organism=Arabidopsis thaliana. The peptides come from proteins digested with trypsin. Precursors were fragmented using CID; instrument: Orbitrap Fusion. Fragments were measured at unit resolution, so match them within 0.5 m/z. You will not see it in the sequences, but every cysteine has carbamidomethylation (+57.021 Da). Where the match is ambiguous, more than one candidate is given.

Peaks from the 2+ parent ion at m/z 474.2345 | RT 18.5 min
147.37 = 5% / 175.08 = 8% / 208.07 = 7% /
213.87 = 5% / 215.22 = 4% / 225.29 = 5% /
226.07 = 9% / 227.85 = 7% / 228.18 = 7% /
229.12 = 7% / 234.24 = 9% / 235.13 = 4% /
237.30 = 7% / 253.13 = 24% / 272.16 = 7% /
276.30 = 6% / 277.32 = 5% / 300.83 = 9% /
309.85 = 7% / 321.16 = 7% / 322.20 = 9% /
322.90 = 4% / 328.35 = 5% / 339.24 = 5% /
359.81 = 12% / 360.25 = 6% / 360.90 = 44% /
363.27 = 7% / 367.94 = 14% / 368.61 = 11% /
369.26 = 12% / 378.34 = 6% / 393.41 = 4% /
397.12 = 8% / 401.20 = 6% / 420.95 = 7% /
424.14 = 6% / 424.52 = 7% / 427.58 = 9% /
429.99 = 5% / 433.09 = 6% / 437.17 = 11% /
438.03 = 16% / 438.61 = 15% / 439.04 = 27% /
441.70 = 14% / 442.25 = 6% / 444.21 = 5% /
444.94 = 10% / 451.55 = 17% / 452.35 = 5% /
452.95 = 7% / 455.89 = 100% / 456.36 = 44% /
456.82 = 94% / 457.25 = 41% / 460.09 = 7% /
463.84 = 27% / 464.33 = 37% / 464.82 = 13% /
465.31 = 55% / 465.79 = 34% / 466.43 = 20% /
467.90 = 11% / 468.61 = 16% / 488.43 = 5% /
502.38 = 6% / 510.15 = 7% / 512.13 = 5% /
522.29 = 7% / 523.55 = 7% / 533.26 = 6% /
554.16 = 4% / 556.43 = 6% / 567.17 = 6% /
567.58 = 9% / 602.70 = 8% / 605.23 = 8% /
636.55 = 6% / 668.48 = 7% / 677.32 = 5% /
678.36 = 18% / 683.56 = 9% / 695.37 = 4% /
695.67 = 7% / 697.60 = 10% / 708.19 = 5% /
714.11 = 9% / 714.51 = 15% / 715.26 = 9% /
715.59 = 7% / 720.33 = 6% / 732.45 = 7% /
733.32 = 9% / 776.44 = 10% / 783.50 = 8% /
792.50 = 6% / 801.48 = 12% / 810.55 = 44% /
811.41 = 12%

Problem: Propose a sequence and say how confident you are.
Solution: HDQGLYSK
Confidence: very high

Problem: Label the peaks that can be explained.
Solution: 465.31 [precursor-H2O++] | 810.55 [y(7)] | 253.13 [b(2)] | 714.51 [b(6)] | 801.48 [b(7)] | 811.41 [y(7) isotope] | 567.58 [y(5)] | 234.24 [y(2)] | 783.50 [b(7)-H2O] | 363.27 [b(3)-H2O] | 792.50 [y(7)-H2O] | 147.37 [y(1)] | 225.29 [a(2)]